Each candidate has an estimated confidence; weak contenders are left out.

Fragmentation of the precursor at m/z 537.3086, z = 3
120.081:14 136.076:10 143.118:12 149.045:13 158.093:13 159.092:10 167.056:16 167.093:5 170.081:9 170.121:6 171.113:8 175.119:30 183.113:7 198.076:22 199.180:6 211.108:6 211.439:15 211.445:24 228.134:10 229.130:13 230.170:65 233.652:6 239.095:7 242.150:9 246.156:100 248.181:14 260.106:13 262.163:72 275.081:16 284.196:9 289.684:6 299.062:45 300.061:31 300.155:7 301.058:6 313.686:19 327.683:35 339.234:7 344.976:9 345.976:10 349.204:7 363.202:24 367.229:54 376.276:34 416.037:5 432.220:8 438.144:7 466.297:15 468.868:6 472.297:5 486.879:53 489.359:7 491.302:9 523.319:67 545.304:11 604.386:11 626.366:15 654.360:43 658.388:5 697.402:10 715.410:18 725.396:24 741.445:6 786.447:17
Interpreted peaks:
- internal AV-CO, 143.12
- y1-NH3, 158.09
- internal AV, 171.11
- y1, 175.12
- internal VAG, 228.13
- y2-NH3, 229.13
- cleaved tag, 230.17
- b2++, 233.65
- internal AVA, 242.15
- y2, 246.16
- internal GMA, 260.11
- b3++, 262.16
- internal GLL, 284.20
- internal LAD, 300.16
- b4++, 327.68
- a1, 339.23
- y7-H2O++, 349.20
- b5++, 363.20
- b1, 367.23
- y4, 432.22
- b2, 466.30
- b3, 523.32
- y5, 545.30
- a4, 626.37
- b4, 654.36
- y6, 658.39
- y7-H2O, 697.40
- y7, 715.41
- b5, 725.40
- y8, 786.45
What it could be:
1. (tmt)-HVGMAVAGLLADAR, 99%
Theoretical neutral mass: 1608.8973 Da; Error: +4.1 ppm; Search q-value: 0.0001; From protein: Proteasome subunit alpha type-3 (Psma3, O70435); Location: 73-86; Taxon: Mus musculus

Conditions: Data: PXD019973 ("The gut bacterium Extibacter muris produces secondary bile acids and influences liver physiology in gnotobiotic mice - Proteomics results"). The biological material was derived from Mus musculus. Conditions of this sample: material: liver. Proteins were subjected to digestion with trypsin. Analysis was carried out on Q Exactive HF.